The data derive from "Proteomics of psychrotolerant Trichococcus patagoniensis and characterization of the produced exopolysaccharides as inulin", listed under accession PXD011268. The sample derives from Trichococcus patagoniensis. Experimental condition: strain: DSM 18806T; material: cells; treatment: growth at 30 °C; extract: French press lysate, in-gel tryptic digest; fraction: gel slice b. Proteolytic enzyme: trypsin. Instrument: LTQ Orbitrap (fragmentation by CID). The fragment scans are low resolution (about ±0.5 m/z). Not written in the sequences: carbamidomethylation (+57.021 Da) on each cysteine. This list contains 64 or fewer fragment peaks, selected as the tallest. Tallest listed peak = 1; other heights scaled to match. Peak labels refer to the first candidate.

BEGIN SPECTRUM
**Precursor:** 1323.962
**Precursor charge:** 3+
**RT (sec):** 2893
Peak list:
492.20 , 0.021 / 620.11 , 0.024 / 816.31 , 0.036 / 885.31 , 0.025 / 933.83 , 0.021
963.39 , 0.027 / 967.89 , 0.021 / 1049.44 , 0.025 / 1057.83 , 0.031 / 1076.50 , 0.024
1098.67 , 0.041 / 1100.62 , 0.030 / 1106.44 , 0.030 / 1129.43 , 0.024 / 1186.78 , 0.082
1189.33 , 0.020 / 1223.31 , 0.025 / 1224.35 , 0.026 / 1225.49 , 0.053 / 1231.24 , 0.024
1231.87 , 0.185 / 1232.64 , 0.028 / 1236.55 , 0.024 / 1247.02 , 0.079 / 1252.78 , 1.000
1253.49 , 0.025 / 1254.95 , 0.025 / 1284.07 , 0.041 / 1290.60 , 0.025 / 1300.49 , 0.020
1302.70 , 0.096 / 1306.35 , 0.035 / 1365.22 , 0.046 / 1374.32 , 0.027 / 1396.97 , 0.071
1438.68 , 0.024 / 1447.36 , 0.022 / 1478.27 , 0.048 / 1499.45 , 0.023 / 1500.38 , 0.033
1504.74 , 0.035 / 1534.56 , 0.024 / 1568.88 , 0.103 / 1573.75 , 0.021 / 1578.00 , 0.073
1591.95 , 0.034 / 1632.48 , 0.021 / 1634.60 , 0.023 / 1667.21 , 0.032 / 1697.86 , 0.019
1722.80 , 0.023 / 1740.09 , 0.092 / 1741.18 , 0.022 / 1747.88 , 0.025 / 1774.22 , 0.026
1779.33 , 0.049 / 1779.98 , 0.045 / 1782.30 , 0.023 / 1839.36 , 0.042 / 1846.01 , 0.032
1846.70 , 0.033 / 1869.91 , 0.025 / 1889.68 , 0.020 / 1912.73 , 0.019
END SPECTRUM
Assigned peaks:
- 1478.27: y(27)++
- 1591.95: y(29)++
- 1252.78: y(34)+++
- 1098.67: b(21)++
- 1300.49: b(24)++
- 1374.32: b(25)++
- 1578.00: b(28)++
- 1740.09: b(32)++
- 1568.88: b(28)-H2O++
- 1186.78: y(32)+++ or y(21)-H2O++
Proposed peptide: TLPTPM[Oxidation]MNIINGGSHADNSIDFQEFMIM[Dioxidation]PVGAPTFK
Chance of being right: 0.15
Could also be: TLPTPM[Oxidation]MNIINGGSHADNSIDFQEFM[Dioxidation]IMPVGAPTFK 0.10; TLPTPMM[Oxidation]NIINGGSHADNSIDFQEFM[Dioxidation]IMPVGAPTFK 0.10
The peaks do not settle the modification site.
Observed mass: 3968.864 Da